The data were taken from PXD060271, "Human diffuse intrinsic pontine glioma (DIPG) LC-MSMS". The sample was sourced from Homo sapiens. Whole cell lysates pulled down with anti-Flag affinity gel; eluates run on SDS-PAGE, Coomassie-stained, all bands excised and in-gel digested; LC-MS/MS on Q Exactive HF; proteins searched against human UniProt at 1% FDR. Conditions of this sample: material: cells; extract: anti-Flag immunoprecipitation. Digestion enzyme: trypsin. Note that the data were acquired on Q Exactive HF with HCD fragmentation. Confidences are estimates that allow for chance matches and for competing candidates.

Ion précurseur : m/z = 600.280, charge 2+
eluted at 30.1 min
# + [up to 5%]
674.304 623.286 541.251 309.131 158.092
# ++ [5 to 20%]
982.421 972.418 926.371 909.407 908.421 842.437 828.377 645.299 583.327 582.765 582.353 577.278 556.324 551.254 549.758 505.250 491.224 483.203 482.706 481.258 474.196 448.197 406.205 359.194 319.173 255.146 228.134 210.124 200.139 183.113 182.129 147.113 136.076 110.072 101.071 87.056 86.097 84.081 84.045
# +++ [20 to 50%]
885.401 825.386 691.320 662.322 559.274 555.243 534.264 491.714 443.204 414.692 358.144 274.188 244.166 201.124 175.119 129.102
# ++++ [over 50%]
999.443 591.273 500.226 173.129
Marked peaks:
175.12 → y1
319.17 → y3
406.21 → y4
534.26 → y5
662.32 → y6
825.39 → y7
972.42 → y8
228.13 → b2
158.09 → y1-NH3
645.30 → y6-NH3
908.42 → y8-CH4SO
210.12 → b2-H2O
358.14 → b3-NH3
101.07 → a1
200.14 → a2
591.27 → parent-H2O++
84.05 → Imm-Q-NH3
136.08 → Imm-Y
Candidate sequences:
  QVM[Oxidation]YQQSSGR (0.99)
Modified residues: oxidation on M3
Calculated mass: 1198.5401 Da
Explained intensity: 27%
Cleavages seen: 7 of 9
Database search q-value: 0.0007
Protein's organism: Homo sapiens